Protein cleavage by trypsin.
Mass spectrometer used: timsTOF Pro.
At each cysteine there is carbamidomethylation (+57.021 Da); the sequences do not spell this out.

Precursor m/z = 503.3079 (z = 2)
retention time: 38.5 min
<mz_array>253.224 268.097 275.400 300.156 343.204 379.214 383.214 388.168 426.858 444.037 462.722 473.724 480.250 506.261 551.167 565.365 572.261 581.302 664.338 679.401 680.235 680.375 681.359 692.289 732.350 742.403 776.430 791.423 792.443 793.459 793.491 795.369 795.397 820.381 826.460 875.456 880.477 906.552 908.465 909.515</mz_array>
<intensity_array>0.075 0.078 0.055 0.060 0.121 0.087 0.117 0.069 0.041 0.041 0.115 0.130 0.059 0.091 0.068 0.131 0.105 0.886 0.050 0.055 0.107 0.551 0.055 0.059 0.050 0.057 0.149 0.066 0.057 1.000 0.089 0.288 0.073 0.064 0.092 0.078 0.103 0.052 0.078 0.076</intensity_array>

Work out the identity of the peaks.
379.214 → y3
480.250 → y4
581.302 → y5
680.375 → y6
793.459 → y7
906.552 → y8
776.430 → y7-NH3

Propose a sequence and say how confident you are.
VLIVTTFGR, 99%

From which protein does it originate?
Two-component response regulator (CCNA_01208, A0A0H3C6S3), residues 78 to 86.

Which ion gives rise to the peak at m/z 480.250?
That peak, m/z 480.250, is y4: the last 4 residues (TFGR), charge 1+.

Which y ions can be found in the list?
y3, y4, y5, y6, y7 and y8.

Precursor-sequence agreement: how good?
The computed m/z is 503.3082; the error is therefore -0.6 ppm.